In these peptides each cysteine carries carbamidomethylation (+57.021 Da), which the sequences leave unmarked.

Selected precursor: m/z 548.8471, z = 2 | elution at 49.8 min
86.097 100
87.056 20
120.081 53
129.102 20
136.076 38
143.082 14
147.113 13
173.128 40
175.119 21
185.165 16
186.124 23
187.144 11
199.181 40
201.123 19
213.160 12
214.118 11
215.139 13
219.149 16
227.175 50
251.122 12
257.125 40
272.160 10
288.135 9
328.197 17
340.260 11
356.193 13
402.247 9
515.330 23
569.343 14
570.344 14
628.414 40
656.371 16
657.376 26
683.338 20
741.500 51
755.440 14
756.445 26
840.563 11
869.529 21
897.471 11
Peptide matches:
1. AANVLLINIR: near certain, 99%
Modifications: none; Monoisotopic mass: 1095.6764 Da; Matched intensity: 39%; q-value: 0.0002; From protein: THIF-type NAD/FAD binding fold domain-containing protein (PSYICH_LOCUS3155, A0A9P0GA14); Position in protein: 31-40; Observed mass: 1095.680 Da; Residues the ladder does not order: N8-I9
Assignments: 175.119 = y_1 | 402.247 = y_3 | 515.330 = y_4 | 628.414 = y_5 | 741.500 = y_6 | 840.563 = y_7 | 143.082 = b_2 | 257.125 = b_3 | 356.193 = b_4 | 328.197 = a_4 | 340.260 = LLI internal | 86.097 = immonium L/I | 87.056 = immonium N

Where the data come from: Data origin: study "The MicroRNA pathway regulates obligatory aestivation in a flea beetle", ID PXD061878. organism=Psylliodes chrysocephalus. Recorded for this sample: material: whole body, adult females (pool of 4). enzyme=trypsin. Fragmentation: HCD; instrument: Q Exactive.